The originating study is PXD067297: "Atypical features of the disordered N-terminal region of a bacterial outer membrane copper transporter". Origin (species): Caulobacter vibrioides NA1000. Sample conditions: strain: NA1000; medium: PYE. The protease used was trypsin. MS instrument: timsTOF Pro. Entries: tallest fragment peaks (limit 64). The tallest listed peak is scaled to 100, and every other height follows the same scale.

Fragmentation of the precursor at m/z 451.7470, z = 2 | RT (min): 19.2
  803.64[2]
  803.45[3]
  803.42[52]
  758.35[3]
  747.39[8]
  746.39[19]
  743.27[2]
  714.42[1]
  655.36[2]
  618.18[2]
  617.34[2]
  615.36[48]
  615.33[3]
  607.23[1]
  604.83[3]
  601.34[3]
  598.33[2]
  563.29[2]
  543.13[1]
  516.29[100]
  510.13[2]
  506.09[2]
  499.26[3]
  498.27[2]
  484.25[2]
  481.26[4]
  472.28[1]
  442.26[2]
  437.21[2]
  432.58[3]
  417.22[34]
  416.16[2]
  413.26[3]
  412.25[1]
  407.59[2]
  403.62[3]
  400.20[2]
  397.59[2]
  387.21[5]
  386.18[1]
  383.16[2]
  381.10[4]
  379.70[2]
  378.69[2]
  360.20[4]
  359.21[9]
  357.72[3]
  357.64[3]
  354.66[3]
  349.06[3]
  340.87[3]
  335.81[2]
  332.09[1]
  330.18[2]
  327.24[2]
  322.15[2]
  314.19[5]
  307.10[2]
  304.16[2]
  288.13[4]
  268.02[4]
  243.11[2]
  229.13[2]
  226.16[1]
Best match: VGMVVGNAR 99%
PTMs: none
Elemental formula: C37H67N13O11S
Precursor mass error: -1.0 ppm
Explained intensity: 70%
Neutral mass: 901.479 Da
Residues the ladder does not order: N7-R9
Explained peaks:
  803.64[2] "n/a"
  803.45[3] "n/a"
  803.42[52] "y8"
  758.35[3] "n/a"
  747.39[8] "n/a"
  746.39[19] "y7"
  743.27[2] "n/a"
  714.42[1] "n/a"
  655.36[2] "n/a"
  618.18[2] "n/a"
  617.34[2] "n/a"
  615.36[48] "y6"
  615.33[3] "n/a"
  607.23[1] "n/a"
  604.83[3] "n/a"
  601.34[3] "n/a"
  598.33[2] "y6-NH3"
  563.29[2] "n/a"
  543.13[1] "n/a"
  516.29[100] "y5"
  510.13[2] "n/a"
  506.09[2] "n/a"
  499.26[3] "y5-NH3"
  498.27[2] "n/a"
  484.25[2] "n/a"
  481.26[4] "n/a"
  472.28[1] "n/a"
  442.26[2] "n/a"
  437.21[2] "n/a"
  432.58[3] "n/a"
  417.22[34] "y4"
  416.16[2] "n/a"
  413.26[3] "n/a"
  412.25[1] "n/a"
  407.59[2] "n/a"
  403.62[3] "n/a"
  400.20[2] "y4-NH3"
  397.59[2] "n/a"
  387.21[5] "b4"
  386.18[1] "n/a"
  383.16[2] "n/a"
  381.10[4] "n/a"
  379.70[2] "n/a"
  378.69[2] "n/a"
  360.20[4] "y3"
  359.21[9] "a4"
  357.72[3] "n/a"
  357.64[3] "n/a"
  354.66[3] "n/a"
  349.06[3] "n/a"
  340.87[3] "n/a"
  335.81[2] "n/a"
  332.09[1] "n/a"
  330.18[2] "int. MVV"
  327.24[2] "n/a"
  322.15[2] "n/a"
  314.19[5] "n/a"
  307.10[2] "n/a"
  304.16[2] "n/a"
  288.13[4] "n/a"
  268.02[4] "n/a"
  243.11[2] "n/a"
  229.13[2] "y2-NH3"
  226.16[1] "n/a"